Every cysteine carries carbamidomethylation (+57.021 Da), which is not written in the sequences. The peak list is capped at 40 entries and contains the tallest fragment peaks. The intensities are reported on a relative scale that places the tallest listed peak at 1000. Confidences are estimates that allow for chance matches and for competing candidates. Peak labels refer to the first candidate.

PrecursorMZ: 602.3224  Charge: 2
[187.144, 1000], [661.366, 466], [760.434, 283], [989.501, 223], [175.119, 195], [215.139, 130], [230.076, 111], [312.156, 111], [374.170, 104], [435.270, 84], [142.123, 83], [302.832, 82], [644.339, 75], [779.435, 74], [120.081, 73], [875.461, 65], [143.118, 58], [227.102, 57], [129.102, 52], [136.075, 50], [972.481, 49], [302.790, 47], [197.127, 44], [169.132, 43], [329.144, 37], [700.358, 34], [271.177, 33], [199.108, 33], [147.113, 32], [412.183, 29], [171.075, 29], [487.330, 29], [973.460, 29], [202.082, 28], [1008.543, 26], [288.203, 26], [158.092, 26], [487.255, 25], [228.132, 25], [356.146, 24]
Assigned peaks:
175.119 → y1
288.203 → y2
435.270 → y3
661.366 → y5
760.434 → y6
875.461 → y7
989.501 → y8
215.139 → b2
158.092 → y1-NH3
271.177 → y2-NH3
644.339 → y5-NH3
972.481 → y8-NH3
197.127 → b2-H2O
312.156 → b3-NH3
187.144 → a2
199.108 → int(PE-CO)
202.082 → int(ND-CO)
227.102 → int(PE)
228.132 → int(IN)
230.076 → int(ND)
329.144 → int(NDV)
374.170 → int(PEF)
487.255 → int(PEFI)
120.081 → imm F
Best candidate: TINDVPEFIR (confidence 0.99)
Error: +0.6 ppm | Explained intensity: 82% | Backbone bonds with an ion: 7 of 9 | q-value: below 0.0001 | Source protein: Aspartate ammonia-lyase (aspA, B4EXE5) | Precursor neutral mass: 1202.630 Da | Order not shown by the fragments: T1-I2, P6-E7

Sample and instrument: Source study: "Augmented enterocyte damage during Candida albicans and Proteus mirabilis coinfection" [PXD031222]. Species listed for the study: Candida albicans and Proteus mirabilis HI4320. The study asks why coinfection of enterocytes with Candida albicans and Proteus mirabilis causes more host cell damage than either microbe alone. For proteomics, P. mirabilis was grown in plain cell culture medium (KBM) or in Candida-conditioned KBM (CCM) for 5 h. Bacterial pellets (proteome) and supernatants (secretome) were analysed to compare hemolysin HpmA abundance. Experimental condition: strain: HI4320; medium: KBM cell culture medium; treatment: none (unconditioned medium); time: 5 h. Proteins were subjected to digestion with trypsin. Source instrument: Q Exactive HF.